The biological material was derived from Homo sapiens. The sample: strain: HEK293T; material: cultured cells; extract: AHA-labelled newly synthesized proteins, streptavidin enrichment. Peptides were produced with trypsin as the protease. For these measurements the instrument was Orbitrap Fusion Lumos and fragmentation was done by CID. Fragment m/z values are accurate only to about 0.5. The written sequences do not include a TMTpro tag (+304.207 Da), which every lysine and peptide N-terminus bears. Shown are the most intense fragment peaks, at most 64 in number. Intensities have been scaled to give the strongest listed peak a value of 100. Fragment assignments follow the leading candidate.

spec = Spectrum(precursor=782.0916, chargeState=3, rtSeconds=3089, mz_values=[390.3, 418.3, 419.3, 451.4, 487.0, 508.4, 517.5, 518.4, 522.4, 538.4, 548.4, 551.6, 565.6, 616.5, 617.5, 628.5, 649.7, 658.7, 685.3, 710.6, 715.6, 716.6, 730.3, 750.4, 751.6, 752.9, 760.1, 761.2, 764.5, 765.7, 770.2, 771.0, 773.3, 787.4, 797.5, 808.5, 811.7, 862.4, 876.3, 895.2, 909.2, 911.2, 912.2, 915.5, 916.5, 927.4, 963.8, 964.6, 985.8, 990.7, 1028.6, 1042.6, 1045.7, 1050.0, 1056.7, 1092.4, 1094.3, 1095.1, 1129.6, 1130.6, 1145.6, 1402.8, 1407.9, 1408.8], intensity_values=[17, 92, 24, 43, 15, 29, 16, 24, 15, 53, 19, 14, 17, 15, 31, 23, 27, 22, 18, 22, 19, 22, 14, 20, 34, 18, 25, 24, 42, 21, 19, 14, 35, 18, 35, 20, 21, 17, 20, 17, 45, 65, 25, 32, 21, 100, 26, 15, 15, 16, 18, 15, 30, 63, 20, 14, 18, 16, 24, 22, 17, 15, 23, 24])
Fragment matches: 390.3 (a1); 418.3 (b1); 419.3 (b1 13C); 522.4 (y4); 565.6 (y10^2+); 628.5 (b3); 658.7 (b9^2+); 730.3 (y6); 787.4 (y7); 876.3 (b13^2+); 911.2 (b14^2+); 915.5 (y8); 916.5 (y8 13C); 963.8 (y17^2+); 1028.6 (y9); 1050.0 (b16^2+); 1129.6 (y10)
Top hit: IPLSQEEITLQGHAFEAR isolated at M+1, probability 60%; IPLSQEEITLQ(+0.98)GHAFEAR, probability 20%
Neutral mass: 2343.253 Da (M+1 peak)